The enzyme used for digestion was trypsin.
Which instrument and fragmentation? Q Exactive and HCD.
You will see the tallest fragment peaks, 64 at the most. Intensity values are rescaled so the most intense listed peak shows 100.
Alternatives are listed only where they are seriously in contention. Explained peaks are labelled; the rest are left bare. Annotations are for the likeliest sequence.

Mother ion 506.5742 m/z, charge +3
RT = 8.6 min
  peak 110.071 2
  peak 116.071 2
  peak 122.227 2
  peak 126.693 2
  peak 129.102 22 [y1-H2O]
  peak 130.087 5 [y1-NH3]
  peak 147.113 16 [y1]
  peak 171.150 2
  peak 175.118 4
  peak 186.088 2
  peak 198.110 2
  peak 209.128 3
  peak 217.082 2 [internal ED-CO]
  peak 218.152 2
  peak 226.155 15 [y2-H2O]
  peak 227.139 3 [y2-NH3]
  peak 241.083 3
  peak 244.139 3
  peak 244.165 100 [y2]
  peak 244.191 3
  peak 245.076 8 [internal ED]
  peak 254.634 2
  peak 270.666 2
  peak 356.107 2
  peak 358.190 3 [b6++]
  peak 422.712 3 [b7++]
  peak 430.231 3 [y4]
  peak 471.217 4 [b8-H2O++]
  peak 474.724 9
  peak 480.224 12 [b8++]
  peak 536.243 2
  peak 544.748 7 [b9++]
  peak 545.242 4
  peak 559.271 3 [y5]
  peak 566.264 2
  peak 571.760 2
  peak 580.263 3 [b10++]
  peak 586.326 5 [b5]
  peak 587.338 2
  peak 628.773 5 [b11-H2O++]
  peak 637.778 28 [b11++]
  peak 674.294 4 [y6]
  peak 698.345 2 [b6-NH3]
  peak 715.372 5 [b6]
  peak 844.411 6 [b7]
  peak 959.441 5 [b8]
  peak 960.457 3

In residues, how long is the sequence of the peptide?
Peptide length = 13 residues.

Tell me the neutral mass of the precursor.
Neutral mass: 1516.701 Da; formula: (m/z − 1.00728) × 3.

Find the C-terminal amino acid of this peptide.
Lysine (K)

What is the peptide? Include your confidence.
1. KRTAEEEDEADPK [very high, 99%]

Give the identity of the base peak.
Peak at m/z 244.165, assigned y2: the last 2 residues (PK), charge 1+.

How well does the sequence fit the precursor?
The calculated m/z is 506.5741, so the error is +0.2 ppm.

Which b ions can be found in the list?
b5, b6, b7, b8, b9, b10 and b11.